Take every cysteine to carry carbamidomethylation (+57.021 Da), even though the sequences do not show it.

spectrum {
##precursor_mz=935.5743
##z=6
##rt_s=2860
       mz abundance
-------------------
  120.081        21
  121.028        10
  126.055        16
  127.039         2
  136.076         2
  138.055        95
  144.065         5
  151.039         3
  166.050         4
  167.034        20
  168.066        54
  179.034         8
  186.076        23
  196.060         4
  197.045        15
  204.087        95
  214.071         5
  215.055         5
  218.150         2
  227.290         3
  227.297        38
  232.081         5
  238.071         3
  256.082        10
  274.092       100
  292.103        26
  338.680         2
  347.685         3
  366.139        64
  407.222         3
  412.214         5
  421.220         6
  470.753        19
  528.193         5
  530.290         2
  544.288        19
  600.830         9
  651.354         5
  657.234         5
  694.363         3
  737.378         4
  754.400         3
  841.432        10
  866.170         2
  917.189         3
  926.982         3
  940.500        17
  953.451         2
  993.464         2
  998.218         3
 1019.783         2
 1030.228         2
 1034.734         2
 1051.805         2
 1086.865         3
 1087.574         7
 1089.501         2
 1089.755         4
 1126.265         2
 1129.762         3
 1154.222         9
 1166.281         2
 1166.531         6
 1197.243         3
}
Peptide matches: unknown
Neutral mass: 5607.402 Da

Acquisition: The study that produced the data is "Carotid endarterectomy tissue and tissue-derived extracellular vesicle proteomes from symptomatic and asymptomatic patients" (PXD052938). The origin of the sample is Homo sapiens. Tissue was pulverised and extracted in RIPA buffer. EVs were isolated by collagenase digestion, size exclusion chromatography and density gradient ultracentrifugation. Digestion used the PreOmics iST kit (Lys-C/trypsin). Label-free LC-MS/MS was run on an Orbitrap Exploris 480. Digestion: trypsin. Fragmentation was carried out by HCD, with Orbitrap Exploris 480 as the instrument.